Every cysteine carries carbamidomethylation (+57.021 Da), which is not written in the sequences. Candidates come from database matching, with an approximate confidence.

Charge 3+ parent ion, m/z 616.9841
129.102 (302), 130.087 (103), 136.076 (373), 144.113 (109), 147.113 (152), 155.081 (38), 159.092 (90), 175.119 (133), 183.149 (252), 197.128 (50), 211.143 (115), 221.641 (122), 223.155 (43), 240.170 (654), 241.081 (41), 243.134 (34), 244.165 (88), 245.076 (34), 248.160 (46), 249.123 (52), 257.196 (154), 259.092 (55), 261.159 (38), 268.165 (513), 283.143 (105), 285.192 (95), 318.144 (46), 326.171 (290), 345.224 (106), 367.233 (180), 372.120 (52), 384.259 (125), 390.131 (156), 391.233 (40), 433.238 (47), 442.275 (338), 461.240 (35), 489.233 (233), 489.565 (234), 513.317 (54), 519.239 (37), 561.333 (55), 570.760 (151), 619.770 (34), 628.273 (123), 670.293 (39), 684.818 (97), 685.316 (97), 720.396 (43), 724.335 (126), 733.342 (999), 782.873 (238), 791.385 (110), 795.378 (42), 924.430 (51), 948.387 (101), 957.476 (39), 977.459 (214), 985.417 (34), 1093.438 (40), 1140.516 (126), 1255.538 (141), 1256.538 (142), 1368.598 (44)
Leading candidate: [+43.0058]-KLVPLDYGEDDKNATK 98%
Formula: C80H129N21O29
Calculated monoisotopic mass: 1847.9265 Da
Cleavages seen: 11 of 15
Neutral mass: 1847.930 Da
Peak assignments: 129.102: y_1-H2O+, 130.087: y_1-NH3+, 136.076: Imm-Y, 144.113: a_1+, 147.113: y_1+, 183.149: int. PL-CO, 197.128: int. VP, 211.143: int. PL, 245.076: int. ED, 248.160: y_2+, 257.196: a_2+, 268.165: b_2-NH3+, 285.192: b_2+, 326.171: int. PLD, 367.233: b_3-NH3+, 384.259: b_3+, 433.238: y_4+, 489.233: y_9++, 561.333: y_5+, 570.760: y_10++, 628.273: y_11++, 684.818: y_12++, 685.316: y_12++ isotope, 724.335: y_13-H2O++, 733.342: y_13++, 782.873: y_14++, 791.385: y_7+, 977.459: y_9+, 1140.516: y_10+, 1255.538: y_11+, 1256.538: y_11+ isotope

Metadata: The biological source of the sample is Homo sapiens. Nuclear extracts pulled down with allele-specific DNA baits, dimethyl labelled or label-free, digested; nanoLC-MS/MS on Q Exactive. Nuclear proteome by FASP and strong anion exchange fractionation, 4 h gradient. Recorded for this sample: strain: LoVo. Digestion enzyme: trypsin. MS/MS fragmentation: HCD.